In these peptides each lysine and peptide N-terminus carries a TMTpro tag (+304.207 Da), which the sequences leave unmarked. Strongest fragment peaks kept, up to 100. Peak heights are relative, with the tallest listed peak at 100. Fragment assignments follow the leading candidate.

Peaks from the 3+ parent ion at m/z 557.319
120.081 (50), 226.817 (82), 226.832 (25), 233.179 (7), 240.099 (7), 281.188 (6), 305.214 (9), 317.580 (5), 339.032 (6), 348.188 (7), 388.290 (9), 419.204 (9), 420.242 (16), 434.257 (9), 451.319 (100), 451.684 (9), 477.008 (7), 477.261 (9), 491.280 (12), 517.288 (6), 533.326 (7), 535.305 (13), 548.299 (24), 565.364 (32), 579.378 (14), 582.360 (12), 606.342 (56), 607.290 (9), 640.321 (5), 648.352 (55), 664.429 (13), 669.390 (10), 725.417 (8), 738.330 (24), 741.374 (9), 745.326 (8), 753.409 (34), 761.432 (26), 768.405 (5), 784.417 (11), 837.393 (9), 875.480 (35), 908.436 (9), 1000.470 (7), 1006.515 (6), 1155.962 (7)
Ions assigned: y1 +K at 451.319, y2 +N at 565.364, y3 +V at 664.429, b1 +D at 420.242, b2 +I at 533.326, b3 +D at 648.352, b4 +I at 761.432, b5 +N at 875.480, b6 +M at 1006.515, tag ion at 305.214
First choice: DIDINMVNK (firm, 99%)
Matched intensity: 36%
Bonds covered: 8 of 8
Measured neutral mass: 1668.935 Da

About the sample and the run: enzyme=trypsin. What were the spectra measured on? Orbitrap Fusion Lumos.